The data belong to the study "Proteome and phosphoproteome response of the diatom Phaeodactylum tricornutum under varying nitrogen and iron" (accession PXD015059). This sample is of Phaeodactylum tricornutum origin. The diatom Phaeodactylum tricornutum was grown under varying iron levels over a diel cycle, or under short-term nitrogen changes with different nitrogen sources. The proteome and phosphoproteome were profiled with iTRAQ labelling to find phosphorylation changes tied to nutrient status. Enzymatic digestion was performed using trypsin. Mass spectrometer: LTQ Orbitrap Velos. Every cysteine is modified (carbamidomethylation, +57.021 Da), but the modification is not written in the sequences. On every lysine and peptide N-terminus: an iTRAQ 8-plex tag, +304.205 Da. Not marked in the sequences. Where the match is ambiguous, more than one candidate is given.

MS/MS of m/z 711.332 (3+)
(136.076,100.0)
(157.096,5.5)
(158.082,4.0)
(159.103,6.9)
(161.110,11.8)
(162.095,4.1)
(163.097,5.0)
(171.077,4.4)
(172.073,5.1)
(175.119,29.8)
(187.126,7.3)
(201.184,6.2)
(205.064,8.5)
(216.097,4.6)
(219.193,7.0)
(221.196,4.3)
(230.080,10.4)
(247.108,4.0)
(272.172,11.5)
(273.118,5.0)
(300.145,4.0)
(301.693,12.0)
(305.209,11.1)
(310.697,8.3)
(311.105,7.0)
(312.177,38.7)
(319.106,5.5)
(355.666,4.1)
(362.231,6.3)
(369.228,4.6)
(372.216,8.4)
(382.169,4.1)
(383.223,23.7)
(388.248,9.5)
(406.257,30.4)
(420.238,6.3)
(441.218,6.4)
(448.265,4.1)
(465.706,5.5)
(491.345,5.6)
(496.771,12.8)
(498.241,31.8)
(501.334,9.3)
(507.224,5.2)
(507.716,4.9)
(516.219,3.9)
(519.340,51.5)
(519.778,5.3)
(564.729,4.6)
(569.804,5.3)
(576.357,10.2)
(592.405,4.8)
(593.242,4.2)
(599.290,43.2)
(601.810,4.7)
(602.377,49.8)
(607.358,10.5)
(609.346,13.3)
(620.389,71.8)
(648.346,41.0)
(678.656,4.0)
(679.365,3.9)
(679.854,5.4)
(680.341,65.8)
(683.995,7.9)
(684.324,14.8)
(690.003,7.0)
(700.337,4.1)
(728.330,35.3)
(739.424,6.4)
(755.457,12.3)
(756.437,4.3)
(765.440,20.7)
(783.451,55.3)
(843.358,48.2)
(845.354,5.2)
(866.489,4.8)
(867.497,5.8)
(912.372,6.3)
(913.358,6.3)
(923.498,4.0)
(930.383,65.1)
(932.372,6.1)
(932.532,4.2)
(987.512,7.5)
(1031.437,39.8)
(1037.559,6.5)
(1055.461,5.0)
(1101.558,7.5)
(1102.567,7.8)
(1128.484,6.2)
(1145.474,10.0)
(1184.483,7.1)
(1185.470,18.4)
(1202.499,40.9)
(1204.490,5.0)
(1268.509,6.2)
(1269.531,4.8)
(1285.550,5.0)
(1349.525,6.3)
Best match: TLTYM[Oxidation]GNTSDETGEHR
Match probability: 99%
Modified residues: oxidation on M5
Elemental formula: C80[13C]7H138N25[15N]O34S
Bonds covered: 15 of 15
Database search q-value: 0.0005
Protein's organism: Phaeodactylum tricornutum
Precursor neutral mass: 2130.974 Da
Order not shown by the fragments: none
Assigned peaks: [(136.08, "Y immonium"), (620.39, "b3"), (930.38, "y8"), (783.45, "b4"), (519.34, "b2"), (602.38, "b3-H2O"), (843.36, "y7"), (599.29, "y5"), (1202.50, "y11"), (1031.44, "y9"), (312.18, "y2"), (728.33, "y6"), (498.24, "y4"), (406.26, "b1"), (175.12, "y1"), (765.44, "b4-H2O"), (1185.47, "y11-NH3"), (755.46, "a4"), (305.21, "whole tag"), (1145.47, "y10"), (501.33, "b2-H2O"), (205.06, "int. M[Oxidation]G"), (1102.57, "b7 iso1"), (987.51, "b6"), (1101.56, "b7"), (1184.48, "y11-H2O"), (690.00, "parent-CH4SO+++"), (311.11, "int. YM[Oxidation]"), (1037.56, "b7-CH4SO"), (441.22, "y3"), (912.37, "y8-H2O"), (1349.53, "y12"), (913.36, "y8-NH3"), (491.35, "a2"), (319.11, "int. M[Oxidation]GN"), (465.71, "y8++"), (507.22, "y9-H2O++"), (172.07, "int. GN"), (273.12, "int. GNT"), (507.72, "y9-NH3++"), (592.41, "a3"), (866.49, "b5-CH4SO"), (216.10, "int. NT"), (564.73, "y10-NH3++"), (593.24, "y11-NH3++"), (355.67, "y6-H2O++"), (300.15, "y5++"), (516.22, "y9++")]